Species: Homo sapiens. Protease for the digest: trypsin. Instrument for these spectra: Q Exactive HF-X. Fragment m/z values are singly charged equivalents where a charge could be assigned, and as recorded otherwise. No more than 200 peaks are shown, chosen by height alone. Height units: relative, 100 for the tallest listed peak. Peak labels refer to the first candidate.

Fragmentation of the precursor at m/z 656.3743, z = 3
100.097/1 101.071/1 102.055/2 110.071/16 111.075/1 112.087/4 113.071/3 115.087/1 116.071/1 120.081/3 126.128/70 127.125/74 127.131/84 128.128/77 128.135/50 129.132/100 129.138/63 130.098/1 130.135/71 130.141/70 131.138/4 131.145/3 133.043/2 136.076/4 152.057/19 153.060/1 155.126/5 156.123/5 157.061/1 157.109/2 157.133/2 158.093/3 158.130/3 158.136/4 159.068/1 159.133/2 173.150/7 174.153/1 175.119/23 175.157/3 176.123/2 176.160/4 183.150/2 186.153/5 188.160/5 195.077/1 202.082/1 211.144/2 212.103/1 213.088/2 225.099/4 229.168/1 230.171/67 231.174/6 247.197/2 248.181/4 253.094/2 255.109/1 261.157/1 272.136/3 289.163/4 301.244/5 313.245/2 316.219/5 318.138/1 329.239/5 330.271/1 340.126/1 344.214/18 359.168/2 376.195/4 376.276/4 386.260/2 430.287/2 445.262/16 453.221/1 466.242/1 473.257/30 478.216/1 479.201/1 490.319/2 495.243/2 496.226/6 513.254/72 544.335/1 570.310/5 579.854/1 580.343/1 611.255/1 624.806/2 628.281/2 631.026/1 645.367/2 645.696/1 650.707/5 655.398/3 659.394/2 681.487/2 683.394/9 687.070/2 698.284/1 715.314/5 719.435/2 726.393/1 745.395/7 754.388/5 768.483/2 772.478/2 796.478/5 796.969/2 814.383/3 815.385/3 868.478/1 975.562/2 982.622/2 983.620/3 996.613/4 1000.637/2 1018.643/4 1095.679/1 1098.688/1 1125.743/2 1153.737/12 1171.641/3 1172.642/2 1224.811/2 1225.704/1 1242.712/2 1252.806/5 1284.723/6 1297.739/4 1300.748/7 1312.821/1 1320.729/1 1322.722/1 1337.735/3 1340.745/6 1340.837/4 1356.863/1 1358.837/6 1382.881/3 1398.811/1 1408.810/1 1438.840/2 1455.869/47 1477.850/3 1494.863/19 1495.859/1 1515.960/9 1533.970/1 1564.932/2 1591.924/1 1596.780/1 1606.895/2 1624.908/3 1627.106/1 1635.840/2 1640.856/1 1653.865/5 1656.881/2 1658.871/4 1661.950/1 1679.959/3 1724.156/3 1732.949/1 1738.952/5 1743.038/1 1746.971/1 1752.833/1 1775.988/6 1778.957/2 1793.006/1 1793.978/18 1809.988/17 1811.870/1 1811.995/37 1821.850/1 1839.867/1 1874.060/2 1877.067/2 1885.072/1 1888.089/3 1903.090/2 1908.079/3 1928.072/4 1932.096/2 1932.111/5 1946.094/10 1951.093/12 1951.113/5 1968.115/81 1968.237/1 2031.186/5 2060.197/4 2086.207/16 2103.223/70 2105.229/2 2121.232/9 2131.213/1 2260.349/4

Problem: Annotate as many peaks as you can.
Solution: 175.12 = y1; 289.16 = y2; 376.20 = y3; 513.25 = y4; 628.28 = y5; 715.31 = y6; 814.38 = y7; 1171.64 = y8; 1284.72 = y9; 1494.86 = y11; 344.21 = b1; 473.26 = b2; 570.31 = b3; 683.39 = b4; 796.48 = b5; 1153.74 = b6; 1252.81 = b7; 1591.92 = b10; 1793.01 = b12; 157.11 = y1-18; 158.09 = y1-17; 272.14 = y2-17; 359.17 = y3-17; 495.24 = y4-18; 496.23 = y4-17; 611.26 = y5-17; 698.28 = y6-17; 1775.99 = b12-17; 316.22 = a1; 445.26 = a2; 655.40 = a4; 768.48 = a5; 1125.74 = a6; 1224.81 = a7; 340.13 = SDH internal; 659.39 = K(tmt)VSD internal; 681.49 = PIIK(tmt) internal; 102.06 = immonium E; 110.07 = immonium H; 112.09 = immonium R-17; 230.17 = cleaved tag; 126.13 = reporter; 127.13 = reporter; 127.13 = reporter; 128.13 = reporter; 128.14 = reporter; 129.13 = reporter; 129.14 = reporter; 130.14 = reporter; 130.14 = reporter; 131.14 = reporter; 131.15 = reporter; 111.08 = immonium H iso1; 176.12 = y1 iso1; 231.17 = cleaved tag iso1; 815.39 = y7 iso1; 1172.64 = y8 iso1; 1495.86 = y11 iso1

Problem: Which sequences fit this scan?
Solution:
#1 (tmt)-NEPIIK(tmt)VSDHSNR | almost certain, 99%

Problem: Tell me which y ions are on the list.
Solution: y1, y2, y3, y4, y5, y6, y7, y8, y9 and y11.

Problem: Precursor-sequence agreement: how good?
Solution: From the calculated m/z, 656.3740, an error of +0.5 ppm follows.